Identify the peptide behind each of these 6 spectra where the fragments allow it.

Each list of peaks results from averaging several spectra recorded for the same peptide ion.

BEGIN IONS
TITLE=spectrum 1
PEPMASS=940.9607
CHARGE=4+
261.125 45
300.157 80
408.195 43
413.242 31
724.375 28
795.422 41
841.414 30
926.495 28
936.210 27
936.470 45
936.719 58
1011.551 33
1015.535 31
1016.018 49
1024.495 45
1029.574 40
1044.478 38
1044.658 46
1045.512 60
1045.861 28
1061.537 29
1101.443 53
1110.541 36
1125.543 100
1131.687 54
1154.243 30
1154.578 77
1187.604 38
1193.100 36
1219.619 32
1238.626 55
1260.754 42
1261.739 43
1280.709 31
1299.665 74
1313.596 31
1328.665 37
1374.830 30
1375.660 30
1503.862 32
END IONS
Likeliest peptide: EAVLVDIRDPQSFAMGHATQ(+0.98)AFHLTNDTLGAFMR (prob. 70%) / EAVLVDIRDPQ(+0.98)SFAMGHATQAFHLTNDTLGAFMR (prob. 15%)
Fragment annotation, taking the likeliest candidate: b3 = 300.16, b4 = 413.24, y7 = 795.42, p-18^4 = 936.47, p-17^4 = 936.72, b9 = 1011.55, y9 = 1024.50, y28^3 = 1045.51, y28^3 M+1 = 1045.86, y20^2 = 1110.54, y10 = 1125.54, y31^3 = 1154.58, y32^3 = 1187.60, y11 = 1238.63

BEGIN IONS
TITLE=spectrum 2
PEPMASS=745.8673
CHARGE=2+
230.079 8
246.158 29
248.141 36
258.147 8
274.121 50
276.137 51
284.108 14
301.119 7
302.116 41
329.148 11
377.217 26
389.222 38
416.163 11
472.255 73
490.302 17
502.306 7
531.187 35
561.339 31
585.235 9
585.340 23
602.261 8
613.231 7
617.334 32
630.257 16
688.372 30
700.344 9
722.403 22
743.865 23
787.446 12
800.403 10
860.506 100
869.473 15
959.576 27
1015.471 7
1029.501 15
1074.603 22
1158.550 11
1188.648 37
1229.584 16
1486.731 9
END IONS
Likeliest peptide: DWN(+0.98)DVIWAITTR (prob. 99%)
Mods: deamidation on N3 | Calculated monoisotopic mass: 1489.7201 Da | Bond coverage: 7 of 11
Fragment annotation: a2 = 274.12, b2-18 = 284.11, b2 = 302.12, y3 = 377.22, int(WAIT) = 472.26, y4 = 490.30, y5 = 561.34, b5-18 = 613.23, y7 = 860.51, y8 = 959.58, y9 = 1074.60

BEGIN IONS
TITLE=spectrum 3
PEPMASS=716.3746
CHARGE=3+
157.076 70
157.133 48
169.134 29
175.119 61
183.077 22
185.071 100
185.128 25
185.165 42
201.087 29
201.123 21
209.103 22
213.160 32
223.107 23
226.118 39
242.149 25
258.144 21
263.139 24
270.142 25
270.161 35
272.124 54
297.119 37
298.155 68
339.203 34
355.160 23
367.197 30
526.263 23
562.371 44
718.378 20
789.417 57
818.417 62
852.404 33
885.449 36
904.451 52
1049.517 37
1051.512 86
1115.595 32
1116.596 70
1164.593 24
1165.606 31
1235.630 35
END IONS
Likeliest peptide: EAAIQVSNVAIFN(+0.98)AATGKADR (prob. 90%)
Mods: deamidation on N13 | Calculated monoisotopic mass: 2146.1018 Da | Bond coverage: 9 of 20
Fragment annotation: y1 = 175.12, b2-18 = 183.08, b2 = 201.09, b3 = 272.12, b4-18 = 367.20, y10^2 = 526.26, y7 = 718.38, y8 = 789.42, b18-17^2 = 885.45, y9 = 904.45, y10 = 1051.51, y11 = 1164.59, y11 M+1 = 1165.61, y12 = 1235.63

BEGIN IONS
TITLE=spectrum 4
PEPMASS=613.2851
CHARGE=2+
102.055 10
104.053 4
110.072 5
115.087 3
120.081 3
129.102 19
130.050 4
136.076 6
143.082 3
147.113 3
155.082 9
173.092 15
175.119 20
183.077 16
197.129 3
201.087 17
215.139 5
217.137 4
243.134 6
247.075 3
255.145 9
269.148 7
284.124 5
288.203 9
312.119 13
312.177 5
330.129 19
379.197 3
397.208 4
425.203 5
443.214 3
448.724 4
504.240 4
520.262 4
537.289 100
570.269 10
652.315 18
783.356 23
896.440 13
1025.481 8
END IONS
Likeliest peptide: EAELMDPQHR (prob. 99%)
Mods: none | Calculated monoisotopic mass: 1224.5557 Da | Bond coverage: 7 of 9
Fragment annotation: a1 = 102.06, immonium M = 104.05, immonium H = 110.07, a2 = 173.09, y1 = 175.12, b2-18 = 183.08, b2 = 201.09, int(EL-28) = 215.14, int(EL) = 243.13, int(MD) = 247.08, b3-18 = 312.12, y2 = 312.18, b3 = 330.13, b4-18 = 425.20, b4 = 443.21, y7^2 = 448.72, y8-18^2 = 504.24, y4-17 = 520.26, y4 = 537.29, y5 = 652.32, y6 = 783.36, y7 = 896.44, y8 = 1025.48

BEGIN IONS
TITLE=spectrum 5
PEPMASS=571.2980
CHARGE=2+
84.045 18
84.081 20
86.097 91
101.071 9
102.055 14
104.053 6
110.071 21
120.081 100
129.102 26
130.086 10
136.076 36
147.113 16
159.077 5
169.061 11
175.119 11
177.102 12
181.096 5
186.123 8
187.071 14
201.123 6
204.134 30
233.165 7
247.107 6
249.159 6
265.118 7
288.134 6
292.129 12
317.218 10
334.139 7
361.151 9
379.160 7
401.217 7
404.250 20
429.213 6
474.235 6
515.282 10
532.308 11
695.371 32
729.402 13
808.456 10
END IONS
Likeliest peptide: EGFLYQSIGK (prob. 99%)
Mods: none | Calculated monoisotopic mass: 1140.5815 Da | Bond coverage: 8 of 9
Fragment annotation: immonium E-18 = 84.05, immonium K-17 = 84.08, immonium L/I = 86.10, immonium Q = 101.07, a1 = 102.06, immonium F = 120.08, y1-18 = 129.10, y1-17 = 130.09, immonium Y = 136.08, y1 = 147.11, a2 = 159.08, b2-18 = 169.06, y2-18 = 186.12, b2 = 187.07, int(SI) = 201.12, y2 = 204.13, int(YQ) = 292.13, y3 = 317.22, b3 = 334.14, int(YQS-18) = 361.15, int(YQS) = 379.16, y4 = 404.25, b4-18 = 429.21, y5-17 = 515.28, y5 = 532.31, y6 = 695.37, y7 = 808.46

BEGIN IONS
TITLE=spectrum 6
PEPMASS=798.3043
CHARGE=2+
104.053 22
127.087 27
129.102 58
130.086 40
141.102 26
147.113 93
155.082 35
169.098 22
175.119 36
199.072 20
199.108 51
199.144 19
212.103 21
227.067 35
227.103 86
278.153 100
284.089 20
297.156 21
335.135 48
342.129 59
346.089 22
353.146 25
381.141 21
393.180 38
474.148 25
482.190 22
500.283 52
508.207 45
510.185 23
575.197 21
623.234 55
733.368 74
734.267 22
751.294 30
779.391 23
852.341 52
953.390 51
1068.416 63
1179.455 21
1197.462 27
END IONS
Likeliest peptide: EN(+0.98)GPEDTTQDDDMK (prob. 99%)
Mods: deamidation on N2 | Calculated monoisotopic mass: 1594.5941 Da | Bond coverage: 10 of 13
Fragment annotation: immonium M = 104.05, int(GP-28) = 127.09, y1-18 = 129.10, y1-17 = 130.09, y1 = 147.11, int(GP) = 155.08, int(PE-28) = 199.11, b2-18 = 227.07, int(PE) = 227.10, y2 = 278.15, b3-18 = 284.09, int(PED) = 342.13, int(DDD) = 346.09, b4-18 = 381.14, y3 = 393.18, int(QDDD) = 474.15, y4 = 508.21, b5-18 = 510.19, y5 = 623.23, y6-17 = 734.27, y6 = 751.29, y7 = 852.34, y8 = 953.39, y9 = 1068.42, y10-18 = 1179.46, y10 = 1197.46

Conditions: The sample comes from Escherichia coli. Fragmentation method: HCD.